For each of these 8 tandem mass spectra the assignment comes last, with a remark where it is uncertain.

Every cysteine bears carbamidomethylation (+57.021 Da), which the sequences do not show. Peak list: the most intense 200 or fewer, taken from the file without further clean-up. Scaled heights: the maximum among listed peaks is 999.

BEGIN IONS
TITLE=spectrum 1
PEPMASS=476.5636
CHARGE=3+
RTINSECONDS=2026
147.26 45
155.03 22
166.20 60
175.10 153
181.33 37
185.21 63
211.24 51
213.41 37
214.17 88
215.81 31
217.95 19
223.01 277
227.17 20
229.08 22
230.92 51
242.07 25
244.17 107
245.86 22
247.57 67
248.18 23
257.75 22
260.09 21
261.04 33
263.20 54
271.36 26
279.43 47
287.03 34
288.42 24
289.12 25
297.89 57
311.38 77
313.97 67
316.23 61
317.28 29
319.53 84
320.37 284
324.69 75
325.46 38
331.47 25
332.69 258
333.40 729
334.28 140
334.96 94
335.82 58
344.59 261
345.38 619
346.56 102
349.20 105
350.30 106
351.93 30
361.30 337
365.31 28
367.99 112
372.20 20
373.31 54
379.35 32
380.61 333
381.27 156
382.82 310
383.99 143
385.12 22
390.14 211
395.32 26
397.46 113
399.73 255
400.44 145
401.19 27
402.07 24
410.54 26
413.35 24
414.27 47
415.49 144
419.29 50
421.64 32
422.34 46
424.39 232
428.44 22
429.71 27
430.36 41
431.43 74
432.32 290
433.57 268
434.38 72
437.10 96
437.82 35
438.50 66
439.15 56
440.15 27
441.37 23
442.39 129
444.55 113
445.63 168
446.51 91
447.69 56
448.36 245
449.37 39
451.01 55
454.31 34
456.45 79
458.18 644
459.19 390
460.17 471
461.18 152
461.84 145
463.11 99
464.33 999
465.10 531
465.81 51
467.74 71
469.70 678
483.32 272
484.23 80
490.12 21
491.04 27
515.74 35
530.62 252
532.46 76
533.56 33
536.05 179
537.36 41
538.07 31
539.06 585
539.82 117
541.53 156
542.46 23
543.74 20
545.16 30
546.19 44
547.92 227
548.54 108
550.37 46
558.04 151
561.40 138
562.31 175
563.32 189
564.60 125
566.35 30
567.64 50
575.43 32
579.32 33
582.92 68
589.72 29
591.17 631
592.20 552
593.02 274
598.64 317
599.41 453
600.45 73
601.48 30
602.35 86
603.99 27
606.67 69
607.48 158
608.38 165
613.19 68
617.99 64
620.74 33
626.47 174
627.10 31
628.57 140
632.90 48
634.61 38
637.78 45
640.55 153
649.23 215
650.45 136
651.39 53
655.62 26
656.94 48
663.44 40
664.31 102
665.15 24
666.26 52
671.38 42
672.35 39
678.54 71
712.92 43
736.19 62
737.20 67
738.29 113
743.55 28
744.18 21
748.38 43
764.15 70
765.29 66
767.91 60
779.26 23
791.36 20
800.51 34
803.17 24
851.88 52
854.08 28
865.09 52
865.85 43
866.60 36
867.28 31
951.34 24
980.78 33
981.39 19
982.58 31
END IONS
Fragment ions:
- y2, 333.40
- b3, 350.30
- b7²⁺, 382.82
- y6²⁺, 390.14
- b8-H2O²⁺, 424.39
- b8²⁺, 433.57
- y3, 448.36
- y3+i, 449.37
- b10²⁺, 548.54
- y4, 563.32
- y10²⁺, 608.38
- b6, 649.23
- y5, 664.31
- y5+i, 665.15
Match: VIHADLDTN(+0.98)DWK (prob. 0.90)

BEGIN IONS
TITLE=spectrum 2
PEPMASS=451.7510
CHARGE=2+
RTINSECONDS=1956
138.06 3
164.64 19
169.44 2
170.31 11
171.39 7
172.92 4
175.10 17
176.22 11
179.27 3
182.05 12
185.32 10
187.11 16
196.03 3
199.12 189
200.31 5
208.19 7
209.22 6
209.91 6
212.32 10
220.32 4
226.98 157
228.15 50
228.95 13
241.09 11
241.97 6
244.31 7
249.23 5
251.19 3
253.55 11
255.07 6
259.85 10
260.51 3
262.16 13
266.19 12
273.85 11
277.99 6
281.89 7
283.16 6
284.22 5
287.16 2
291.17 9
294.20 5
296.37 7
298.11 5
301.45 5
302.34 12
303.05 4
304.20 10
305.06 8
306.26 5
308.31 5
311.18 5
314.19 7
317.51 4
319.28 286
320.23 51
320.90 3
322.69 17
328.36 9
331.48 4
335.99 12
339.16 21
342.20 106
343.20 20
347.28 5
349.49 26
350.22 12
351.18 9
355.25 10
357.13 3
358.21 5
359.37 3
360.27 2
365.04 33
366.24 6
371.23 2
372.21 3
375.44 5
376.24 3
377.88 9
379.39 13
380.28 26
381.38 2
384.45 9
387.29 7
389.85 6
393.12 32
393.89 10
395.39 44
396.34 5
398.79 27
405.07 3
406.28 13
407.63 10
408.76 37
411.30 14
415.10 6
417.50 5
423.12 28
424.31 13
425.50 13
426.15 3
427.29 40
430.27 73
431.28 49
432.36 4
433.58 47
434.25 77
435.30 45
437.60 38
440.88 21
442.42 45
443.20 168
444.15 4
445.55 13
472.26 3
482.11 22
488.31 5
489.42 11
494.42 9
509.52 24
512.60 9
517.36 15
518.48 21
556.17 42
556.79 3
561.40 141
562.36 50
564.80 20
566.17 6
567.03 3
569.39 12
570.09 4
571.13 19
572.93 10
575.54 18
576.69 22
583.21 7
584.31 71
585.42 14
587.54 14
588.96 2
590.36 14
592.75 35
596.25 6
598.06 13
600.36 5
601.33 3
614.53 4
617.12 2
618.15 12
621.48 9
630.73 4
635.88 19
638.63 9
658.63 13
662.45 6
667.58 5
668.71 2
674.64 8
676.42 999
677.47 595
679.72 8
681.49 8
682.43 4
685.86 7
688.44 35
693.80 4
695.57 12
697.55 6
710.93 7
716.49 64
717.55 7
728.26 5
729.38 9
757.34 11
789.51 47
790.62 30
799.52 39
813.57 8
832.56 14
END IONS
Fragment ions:
- a2, 199.12
- y3, 319.28
- b3, 342.20
- y7²⁺, 395.39
- y4-H2O, 430.27
- y5, 561.40
- y5+i, 562.36
- b5, 584.31
- b5+i, 585.42
- y6, 676.42
- y7, 789.51
- y7+i, 790.62
Match: LLDLQ(+0.98)GSR (prob. 0.99)

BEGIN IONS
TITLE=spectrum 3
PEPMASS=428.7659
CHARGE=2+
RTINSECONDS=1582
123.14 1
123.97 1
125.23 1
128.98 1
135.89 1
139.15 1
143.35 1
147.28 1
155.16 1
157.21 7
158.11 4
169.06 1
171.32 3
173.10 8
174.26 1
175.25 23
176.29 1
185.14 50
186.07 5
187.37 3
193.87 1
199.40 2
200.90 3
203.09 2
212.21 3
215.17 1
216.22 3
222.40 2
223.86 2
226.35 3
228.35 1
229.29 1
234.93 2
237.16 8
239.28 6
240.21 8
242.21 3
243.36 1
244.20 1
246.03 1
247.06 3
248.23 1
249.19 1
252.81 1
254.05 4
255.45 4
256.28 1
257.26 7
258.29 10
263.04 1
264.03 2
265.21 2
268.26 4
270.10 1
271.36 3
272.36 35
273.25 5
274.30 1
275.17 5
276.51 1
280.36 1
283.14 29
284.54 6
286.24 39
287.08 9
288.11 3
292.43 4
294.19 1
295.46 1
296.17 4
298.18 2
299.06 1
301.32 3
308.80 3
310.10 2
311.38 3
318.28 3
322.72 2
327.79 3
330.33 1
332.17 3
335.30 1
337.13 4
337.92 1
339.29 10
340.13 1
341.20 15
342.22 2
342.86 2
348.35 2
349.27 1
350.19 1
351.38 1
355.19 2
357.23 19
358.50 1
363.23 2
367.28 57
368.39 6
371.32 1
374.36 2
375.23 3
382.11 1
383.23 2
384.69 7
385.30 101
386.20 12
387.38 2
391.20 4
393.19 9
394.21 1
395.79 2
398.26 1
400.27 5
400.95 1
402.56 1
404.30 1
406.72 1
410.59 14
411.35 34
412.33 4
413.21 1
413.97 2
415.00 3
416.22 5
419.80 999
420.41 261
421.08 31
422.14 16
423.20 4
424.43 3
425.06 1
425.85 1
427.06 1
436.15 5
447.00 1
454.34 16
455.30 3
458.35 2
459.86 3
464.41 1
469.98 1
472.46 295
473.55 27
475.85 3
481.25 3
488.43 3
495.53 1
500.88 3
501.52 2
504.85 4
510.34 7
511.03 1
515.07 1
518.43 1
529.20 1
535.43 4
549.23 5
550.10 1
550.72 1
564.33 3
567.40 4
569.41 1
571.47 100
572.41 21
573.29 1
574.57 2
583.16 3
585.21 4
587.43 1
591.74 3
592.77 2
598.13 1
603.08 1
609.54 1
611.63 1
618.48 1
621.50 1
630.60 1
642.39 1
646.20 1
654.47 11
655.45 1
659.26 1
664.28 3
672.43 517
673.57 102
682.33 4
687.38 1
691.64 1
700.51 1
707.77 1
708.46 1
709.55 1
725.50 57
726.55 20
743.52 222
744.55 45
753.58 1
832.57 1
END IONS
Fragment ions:
- y1, 175.25
- b2, 185.14
- y3-H2O, 385.30
- y3-H2O+i, 386.20
- precursor-H2O²⁺, 419.80
- y6, 672.43
- y6+i, 673.57
- y7-H2O, 725.50
- y7-H2O+i, 726.55
- y7, 743.52
- y7+i, 744.55
Match: IAVLGQ(+0.98)VR (prob. 0.65)

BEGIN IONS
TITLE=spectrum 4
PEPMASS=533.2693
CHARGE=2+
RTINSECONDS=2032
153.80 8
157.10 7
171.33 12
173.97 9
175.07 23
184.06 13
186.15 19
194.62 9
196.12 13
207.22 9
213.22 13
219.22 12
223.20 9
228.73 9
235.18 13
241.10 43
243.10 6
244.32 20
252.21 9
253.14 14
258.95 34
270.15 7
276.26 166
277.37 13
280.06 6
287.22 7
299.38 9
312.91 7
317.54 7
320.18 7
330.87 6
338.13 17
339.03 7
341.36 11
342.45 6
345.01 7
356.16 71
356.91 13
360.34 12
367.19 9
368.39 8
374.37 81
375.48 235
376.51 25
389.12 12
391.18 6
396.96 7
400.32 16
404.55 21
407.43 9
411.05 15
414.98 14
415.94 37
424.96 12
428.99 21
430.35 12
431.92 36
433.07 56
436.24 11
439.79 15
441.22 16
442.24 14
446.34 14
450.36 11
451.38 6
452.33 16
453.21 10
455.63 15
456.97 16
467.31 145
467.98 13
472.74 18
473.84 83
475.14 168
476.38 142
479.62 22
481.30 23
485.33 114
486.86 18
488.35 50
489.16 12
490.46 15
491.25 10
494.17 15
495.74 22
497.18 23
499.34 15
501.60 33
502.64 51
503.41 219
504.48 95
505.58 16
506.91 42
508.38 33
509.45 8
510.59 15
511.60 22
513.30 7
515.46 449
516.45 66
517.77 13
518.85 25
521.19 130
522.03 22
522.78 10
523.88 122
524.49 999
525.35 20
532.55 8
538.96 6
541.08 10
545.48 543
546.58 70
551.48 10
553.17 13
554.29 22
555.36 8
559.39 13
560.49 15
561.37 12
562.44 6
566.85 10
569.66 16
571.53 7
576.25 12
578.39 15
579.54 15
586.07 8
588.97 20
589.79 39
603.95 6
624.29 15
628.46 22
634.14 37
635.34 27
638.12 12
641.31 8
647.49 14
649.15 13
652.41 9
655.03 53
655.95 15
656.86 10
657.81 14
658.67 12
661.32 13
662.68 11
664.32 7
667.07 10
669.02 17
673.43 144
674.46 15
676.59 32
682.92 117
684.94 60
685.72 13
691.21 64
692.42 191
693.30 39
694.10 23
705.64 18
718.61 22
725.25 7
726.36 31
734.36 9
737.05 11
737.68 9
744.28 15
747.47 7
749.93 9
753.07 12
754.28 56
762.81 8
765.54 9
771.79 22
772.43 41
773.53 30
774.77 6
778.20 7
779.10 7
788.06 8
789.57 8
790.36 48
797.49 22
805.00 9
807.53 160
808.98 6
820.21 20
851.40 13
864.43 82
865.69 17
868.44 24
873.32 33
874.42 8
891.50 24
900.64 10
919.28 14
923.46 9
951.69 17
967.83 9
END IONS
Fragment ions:
- y1, 175.07
- b4-H2O, 241.10
- y2, 276.26
- b5-H2O, 356.16
- b5, 374.37
- y3, 375.48
- y3+i, 376.51
- y9-H2O²⁺, 467.31
- y4, 488.35
- y4+i, 489.16
- b6-H2O, 503.41
- b6-H2O+i, 504.48
- b6, 521.19
- b6+i, 522.03
- precursor-H2O²⁺, 524.49
- y5, 545.48
- y5+i, 546.58
- b8-H2O, 673.43
- b8-H2O+i, 674.46
- y6, 692.42
- y6+i, 693.30
- b9-H2O, 772.43
- y7, 807.53
- y8, 864.43
- b10, 891.50
Match: GGSGN(+0.98)FGLVTR (prob. 0.99)

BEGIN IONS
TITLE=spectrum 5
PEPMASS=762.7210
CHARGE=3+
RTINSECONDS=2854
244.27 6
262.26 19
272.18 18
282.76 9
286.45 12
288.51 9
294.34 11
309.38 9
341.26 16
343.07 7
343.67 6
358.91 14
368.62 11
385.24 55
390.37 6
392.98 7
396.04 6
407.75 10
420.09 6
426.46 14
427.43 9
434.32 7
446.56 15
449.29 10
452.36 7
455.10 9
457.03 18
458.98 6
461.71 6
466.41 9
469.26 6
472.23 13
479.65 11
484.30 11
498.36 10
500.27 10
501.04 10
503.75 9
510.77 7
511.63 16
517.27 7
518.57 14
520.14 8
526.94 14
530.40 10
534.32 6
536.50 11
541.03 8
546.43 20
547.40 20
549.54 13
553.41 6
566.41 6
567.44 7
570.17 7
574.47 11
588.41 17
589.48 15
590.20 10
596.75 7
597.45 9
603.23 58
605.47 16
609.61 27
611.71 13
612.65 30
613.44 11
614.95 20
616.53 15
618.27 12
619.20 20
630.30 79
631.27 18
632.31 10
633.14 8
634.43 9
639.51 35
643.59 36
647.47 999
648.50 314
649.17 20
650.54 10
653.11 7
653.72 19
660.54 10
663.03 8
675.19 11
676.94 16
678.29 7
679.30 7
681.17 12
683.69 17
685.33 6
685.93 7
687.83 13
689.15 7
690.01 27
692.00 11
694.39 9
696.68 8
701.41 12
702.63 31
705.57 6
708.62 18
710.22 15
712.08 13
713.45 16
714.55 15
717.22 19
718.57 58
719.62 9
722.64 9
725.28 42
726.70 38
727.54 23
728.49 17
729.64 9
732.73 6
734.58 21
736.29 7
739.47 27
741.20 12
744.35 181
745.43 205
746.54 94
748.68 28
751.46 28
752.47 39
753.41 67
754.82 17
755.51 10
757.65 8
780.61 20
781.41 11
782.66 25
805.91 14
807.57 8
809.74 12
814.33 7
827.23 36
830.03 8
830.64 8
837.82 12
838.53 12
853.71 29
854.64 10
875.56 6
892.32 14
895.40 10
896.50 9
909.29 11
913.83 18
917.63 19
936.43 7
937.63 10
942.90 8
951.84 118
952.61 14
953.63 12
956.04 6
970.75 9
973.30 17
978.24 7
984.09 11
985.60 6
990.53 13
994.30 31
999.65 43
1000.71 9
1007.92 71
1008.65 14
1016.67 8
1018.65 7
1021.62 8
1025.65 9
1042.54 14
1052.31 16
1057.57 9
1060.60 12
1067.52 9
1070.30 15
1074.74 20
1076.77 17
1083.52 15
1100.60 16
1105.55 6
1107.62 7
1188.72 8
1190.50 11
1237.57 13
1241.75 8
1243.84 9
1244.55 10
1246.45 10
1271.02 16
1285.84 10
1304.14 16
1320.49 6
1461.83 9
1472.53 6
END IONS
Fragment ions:
- y3, 385.24
- y12-H2O²⁺, 643.59
- y7, 782.66
- y8, 853.71
- y8+i, 854.64
- b18²⁺, 951.84
Match: YHPLTSNVADN(+0.98)GYAGLNIIPR (prob. 0.90); or YHPLTSN(+0.98)VADNGYAGLNIIPR (prob. 0.05)
Too few site-determining ions to place the modification firmly.

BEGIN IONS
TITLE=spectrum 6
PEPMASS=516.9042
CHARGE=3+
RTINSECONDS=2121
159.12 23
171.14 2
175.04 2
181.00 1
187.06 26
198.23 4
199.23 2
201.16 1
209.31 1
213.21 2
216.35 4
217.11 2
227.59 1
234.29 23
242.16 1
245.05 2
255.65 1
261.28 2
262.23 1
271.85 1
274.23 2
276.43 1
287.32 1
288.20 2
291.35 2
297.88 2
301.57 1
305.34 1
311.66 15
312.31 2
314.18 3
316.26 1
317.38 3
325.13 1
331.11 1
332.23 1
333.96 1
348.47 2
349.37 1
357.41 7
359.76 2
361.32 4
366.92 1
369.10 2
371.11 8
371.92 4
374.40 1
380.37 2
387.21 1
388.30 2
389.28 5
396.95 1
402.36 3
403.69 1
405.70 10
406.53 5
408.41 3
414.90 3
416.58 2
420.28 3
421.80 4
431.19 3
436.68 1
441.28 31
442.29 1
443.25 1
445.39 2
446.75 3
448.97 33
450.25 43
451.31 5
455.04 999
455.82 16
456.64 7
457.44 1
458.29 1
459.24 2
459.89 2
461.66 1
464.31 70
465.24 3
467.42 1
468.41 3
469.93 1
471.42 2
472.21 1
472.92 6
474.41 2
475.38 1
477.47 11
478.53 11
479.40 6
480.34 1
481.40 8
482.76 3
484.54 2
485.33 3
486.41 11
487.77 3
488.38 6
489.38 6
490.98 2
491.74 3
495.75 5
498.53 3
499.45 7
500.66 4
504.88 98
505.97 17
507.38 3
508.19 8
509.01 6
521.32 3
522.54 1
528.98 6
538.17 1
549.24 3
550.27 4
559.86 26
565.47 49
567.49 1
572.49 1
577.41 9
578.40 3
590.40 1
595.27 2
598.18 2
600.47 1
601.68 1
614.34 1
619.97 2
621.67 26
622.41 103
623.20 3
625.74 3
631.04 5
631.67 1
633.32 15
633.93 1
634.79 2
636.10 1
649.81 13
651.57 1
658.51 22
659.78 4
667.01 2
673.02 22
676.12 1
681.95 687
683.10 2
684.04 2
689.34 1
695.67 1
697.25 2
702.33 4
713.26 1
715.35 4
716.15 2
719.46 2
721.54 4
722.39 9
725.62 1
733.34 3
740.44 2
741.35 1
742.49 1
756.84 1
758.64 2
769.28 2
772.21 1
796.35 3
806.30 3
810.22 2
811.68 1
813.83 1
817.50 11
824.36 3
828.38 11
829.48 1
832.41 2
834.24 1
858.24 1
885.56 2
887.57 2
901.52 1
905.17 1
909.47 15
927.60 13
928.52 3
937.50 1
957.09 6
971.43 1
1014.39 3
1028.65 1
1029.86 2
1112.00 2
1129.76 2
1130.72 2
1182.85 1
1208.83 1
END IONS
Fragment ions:
- a2, 159.12
- b2, 187.06
- y2, 234.29
- y12³⁺, 455.04
- b8²⁺, 464.31
- y10²⁺, 559.86
- y6, 622.41
- b12²⁺, 658.51
- y12-H2O²⁺, 673.02
- y12²⁺, 681.95
Match: DAPM(+15.99)FHIVTN(+0.98)GN(+0.98)SK (prob. 0.95)

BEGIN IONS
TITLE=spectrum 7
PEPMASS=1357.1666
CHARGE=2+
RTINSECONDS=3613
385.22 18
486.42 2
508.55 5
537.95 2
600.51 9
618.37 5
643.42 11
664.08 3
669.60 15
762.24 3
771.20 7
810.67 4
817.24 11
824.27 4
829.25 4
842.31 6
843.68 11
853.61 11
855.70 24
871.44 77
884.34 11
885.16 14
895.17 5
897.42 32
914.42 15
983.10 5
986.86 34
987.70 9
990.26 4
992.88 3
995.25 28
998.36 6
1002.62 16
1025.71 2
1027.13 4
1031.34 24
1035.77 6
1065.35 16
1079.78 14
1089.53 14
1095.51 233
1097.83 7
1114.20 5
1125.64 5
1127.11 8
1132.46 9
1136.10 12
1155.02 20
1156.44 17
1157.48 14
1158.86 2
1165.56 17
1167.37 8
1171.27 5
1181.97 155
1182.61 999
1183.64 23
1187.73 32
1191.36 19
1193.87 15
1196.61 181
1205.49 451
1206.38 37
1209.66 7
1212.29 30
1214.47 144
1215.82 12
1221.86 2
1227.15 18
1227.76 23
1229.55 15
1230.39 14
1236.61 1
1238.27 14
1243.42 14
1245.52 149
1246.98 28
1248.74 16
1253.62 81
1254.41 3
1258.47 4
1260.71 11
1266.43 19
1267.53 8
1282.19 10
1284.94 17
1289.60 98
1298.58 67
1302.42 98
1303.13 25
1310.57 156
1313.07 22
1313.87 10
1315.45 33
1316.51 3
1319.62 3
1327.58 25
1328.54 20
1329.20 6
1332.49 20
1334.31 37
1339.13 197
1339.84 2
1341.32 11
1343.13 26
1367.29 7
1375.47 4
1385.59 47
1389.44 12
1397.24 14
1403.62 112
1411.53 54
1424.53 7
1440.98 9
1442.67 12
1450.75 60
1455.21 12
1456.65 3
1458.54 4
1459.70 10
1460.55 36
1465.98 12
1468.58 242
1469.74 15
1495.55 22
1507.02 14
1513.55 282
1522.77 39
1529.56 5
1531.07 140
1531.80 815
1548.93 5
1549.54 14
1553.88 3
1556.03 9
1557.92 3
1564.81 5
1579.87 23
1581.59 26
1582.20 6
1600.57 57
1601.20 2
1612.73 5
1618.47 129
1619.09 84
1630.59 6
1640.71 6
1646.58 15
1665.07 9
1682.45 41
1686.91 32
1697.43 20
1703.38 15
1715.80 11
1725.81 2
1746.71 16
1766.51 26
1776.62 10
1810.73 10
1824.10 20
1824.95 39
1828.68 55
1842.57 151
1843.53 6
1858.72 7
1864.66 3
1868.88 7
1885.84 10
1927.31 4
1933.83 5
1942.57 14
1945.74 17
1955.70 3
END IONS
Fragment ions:
- b8, 871.44
- b9, 1031.34
- y11, 1095.51
- y12, 1182.61
- y12+i, 1183.64
- b11, 1245.52
- y13, 1253.62
- b12, 1302.42
- y14, 1310.57
- b13-H2O, 1385.59
- b13, 1403.62
- y15, 1411.53
- y16-H2O, 1450.75
- b14, 1460.55
- y16, 1468.58
- y16+i, 1469.74
- b15-H2O, 1513.55
- b15, 1531.80
- y17, 1581.59
- b16-H2O, 1600.57
- b16, 1618.47
- y19-H2O, 1824.95
- b18, 1828.68
- y19, 1842.57
- y19+i, 1843.53
Match: TTPETDLICTLGTGASPLNAGEEVPAV (prob. 0.99)

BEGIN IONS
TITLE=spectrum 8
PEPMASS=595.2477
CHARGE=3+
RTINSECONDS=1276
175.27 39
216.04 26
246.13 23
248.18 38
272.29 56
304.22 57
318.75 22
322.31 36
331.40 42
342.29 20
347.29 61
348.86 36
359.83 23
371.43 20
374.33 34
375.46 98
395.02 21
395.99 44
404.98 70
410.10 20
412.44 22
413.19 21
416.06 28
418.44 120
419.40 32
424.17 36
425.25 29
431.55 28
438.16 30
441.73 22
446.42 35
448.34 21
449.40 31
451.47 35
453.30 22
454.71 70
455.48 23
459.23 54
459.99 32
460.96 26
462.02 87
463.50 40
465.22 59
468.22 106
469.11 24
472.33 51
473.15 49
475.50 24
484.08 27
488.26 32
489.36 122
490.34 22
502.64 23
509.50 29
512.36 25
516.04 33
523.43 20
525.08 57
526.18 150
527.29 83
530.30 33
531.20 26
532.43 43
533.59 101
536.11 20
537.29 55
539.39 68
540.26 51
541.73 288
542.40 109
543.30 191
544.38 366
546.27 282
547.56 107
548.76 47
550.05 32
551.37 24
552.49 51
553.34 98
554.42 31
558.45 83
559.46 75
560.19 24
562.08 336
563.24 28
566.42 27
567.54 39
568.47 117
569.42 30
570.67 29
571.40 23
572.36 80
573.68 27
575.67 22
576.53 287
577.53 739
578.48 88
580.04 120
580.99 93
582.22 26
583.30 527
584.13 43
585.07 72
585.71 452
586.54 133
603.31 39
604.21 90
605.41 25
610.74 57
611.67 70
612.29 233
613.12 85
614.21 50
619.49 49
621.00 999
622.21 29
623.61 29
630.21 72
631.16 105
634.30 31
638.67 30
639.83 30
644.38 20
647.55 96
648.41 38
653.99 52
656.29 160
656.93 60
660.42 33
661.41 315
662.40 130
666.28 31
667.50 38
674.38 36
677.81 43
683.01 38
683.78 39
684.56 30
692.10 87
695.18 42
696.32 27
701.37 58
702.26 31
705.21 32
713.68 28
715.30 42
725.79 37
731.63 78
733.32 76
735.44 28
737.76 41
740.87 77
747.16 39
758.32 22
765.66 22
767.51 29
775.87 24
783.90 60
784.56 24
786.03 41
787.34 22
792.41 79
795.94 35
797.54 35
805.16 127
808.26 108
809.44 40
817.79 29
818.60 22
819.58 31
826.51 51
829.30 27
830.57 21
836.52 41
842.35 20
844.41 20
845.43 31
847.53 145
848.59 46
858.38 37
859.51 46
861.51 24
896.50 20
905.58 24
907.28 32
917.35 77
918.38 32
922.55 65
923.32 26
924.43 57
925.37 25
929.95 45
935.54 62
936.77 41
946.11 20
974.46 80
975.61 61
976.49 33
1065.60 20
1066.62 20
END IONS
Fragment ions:
- y2, 304.22
- y8²⁺, 462.02
- y4, 489.36
- y4+i, 490.34
- y9²⁺, 541.73
- b6, 544.38
- y5, 546.27
- b11-H2O²⁺, 553.34
- b11²⁺, 562.08
- y10-H2O²⁺, 568.47
- y10²⁺, 577.53
- y11²⁺, 621.00
- y12-H2O²⁺, 647.55
- y12²⁺, 656.29
- y6, 661.41
- y6+i, 662.40
- y13²⁺, 692.10
Match: AQ(+0.98)NSAASACNFDGNAER (prob. 0.55); or AQN(+0.98)SAASACNFDGNAER (prob. 0.20); or AQNSAASACN(+0.98)FDGNAER (prob. 0.15)
Too few site-determining ions to place the modification firmly.

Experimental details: Organism: Verticillium longisporum. Supernatant proteins precipitated with TCA/acetone, separated by 12% SDS-PAGE, lanes cut into ten slices, in-gel trypsin digestion; C18 PepMap nano-LC with LTQ Velos Pro MS/MS; Proteome Discoverer Sequest/Mascot search, spectral counting. Sample details: strain: Vl43; material: culture supernatant (exoproteome); medium: simulated xylem medium; time: 4 days in test medium after 4 days pre-culture. Cleavage enzyme: trypsin. For these measurements the instrument was LTQ Orbitrap Velos and fragmentation was done by CID. Low-resolution MS/MS; allow 0.5 m/z on fragment masses.